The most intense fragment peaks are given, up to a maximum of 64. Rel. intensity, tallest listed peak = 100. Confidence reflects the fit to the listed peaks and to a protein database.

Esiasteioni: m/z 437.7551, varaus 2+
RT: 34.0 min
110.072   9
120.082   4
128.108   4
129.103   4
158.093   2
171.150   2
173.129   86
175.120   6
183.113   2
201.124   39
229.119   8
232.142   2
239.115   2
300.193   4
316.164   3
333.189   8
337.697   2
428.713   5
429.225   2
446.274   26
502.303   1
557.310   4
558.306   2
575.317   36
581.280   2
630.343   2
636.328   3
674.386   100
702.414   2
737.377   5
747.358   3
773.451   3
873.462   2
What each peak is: 175.120: y1 | 232.142: y2 | 333.189: y3 | 446.274: y4 | 575.317: y5 | 674.386: y6 | 337.697: y6++ | 773.451: y7 | 201.124: b2 | 300.193: b3 | 158.093: y1-NH3 | 316.164: y3-NH3 | 557.310: y5-H2O | 183.113: b2-H2O | 173.129: a2 | 229.119: internal VE
Suggested sequence: TVVELTGR, 99%
Mods: none
Theoretical neutral mass: 873.4920 Da
Mass error: +4.2 ppm
Matched intensity: 86%
Bond coverage: 7 of 7

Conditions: Organism(s): Homo sapiens. Fragmentation = HCD.